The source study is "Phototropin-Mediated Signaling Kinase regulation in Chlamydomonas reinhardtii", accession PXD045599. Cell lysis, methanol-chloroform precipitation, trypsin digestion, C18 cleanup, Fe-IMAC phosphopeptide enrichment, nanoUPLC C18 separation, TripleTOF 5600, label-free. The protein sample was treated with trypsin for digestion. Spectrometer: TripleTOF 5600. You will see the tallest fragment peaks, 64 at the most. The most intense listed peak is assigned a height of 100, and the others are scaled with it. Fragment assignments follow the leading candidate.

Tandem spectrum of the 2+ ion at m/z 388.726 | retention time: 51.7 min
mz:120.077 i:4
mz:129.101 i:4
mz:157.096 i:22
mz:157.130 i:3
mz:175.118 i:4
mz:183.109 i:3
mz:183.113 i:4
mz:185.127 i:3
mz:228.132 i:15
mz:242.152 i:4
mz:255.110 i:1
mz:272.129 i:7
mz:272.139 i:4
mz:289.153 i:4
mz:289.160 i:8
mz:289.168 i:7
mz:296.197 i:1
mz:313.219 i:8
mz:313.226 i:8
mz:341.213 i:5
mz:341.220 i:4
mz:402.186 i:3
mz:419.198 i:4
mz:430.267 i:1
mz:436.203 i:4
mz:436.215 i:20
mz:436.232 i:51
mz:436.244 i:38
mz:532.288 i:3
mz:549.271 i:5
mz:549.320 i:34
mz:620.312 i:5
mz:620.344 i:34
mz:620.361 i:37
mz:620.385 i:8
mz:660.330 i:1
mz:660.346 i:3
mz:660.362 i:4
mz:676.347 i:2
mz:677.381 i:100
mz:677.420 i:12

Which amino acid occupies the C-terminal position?
That is arginine (R).

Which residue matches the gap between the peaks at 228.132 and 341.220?
That is a gap of 113.088, so it matches leucine or isoleucine (L/I) (residue mass 113.084).

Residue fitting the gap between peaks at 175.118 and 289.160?
For a gap of 114.042, the match is asparagine (N), with residue mass 114.043.

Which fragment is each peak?
y1+ +R at 175.118 | y2+ +N at 289.160 | y3+ +F at 436.232 | y4+ +L at 549.320 | y5+ +A at 620.344 | y6+ +G at 677.381 | b2+ +VG at 157.096 | b3+ +A at 228.132 | b4+ +L at 341.220 | y2-NH3+ at 272.139 | y3-NH3+ at 419.198 | y4-NH3+ at 532.288 | y6-NH3+ at 660.346 | a2+ at 129.101 | a4+ at 313.219 | int. AL at 185.127 | F immonium at 120.077

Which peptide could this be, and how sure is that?
VGALFNR (prob. 0.99)

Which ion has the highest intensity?
For m/z 677.381, the assignment is y6+: the last 6 residues (GALFNR), charge 1+.

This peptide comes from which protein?
UBX domain-containing protein (CHLRE_01g034451v5, A0A2K3E6Y7), residues 51 to 57.

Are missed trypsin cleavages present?
Missed sites: 0.